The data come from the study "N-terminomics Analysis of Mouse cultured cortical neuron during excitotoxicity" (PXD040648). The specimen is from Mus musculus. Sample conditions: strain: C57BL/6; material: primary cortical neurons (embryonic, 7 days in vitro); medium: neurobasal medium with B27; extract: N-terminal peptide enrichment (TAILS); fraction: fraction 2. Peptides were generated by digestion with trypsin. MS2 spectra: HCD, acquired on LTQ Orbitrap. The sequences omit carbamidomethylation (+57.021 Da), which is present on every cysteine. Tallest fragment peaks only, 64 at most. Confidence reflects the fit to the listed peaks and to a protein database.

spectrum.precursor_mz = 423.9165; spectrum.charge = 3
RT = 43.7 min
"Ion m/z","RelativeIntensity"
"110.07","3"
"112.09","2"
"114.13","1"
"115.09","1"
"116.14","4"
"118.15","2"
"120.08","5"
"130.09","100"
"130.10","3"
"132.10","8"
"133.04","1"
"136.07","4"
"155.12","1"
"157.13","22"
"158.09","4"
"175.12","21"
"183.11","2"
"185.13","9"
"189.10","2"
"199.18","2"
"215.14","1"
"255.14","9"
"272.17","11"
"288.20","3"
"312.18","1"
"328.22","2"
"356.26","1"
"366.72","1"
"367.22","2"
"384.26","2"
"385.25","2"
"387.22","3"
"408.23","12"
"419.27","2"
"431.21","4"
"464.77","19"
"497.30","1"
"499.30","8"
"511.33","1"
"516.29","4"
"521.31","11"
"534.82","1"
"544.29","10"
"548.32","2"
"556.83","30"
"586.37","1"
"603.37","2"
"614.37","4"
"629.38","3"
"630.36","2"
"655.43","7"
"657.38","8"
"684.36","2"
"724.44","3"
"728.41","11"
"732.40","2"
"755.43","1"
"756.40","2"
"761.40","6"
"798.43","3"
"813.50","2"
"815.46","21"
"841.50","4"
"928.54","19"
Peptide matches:
1. (+28.03)-EAIICK(+28.03)NIPR: highly likely, 90%
Mods: dimethylation on the N-terminus and dimethylation on K6
Monoisotopic mass: 1268.7275 Da
Error: +0.2 ppm
Matched intensity: 75%
Bond coverage: 9 of 9
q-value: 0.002
From protein: Isocitrate dehydrogenase [NADP] cytoplasmic (Idh1, O88844)
Protein positions: 110-119
Order not fixed by the main ion series: none
Ions assigned:
112.09,imm R-NH3
130.09,a1
133.04,imm C(cam)
157.13,AI-CO internal
158.09,y1-NH3
175.12,y1
185.13,AI internal
255.14,y2-NH3
272.17,y2
328.22,y5²⁺
384.26,K(+28.03)NI internal
385.25,y3
408.23,y6²⁺
431.21,CK(+28.03)N internal
464.77,y7²⁺
499.30,y4
521.31,y8²⁺
544.29,ICK(+28.03)N internal
548.32,b9²⁺
556.83,y9²⁺
655.43,y5
798.43,y6-NH3
815.46,y6
928.54,y7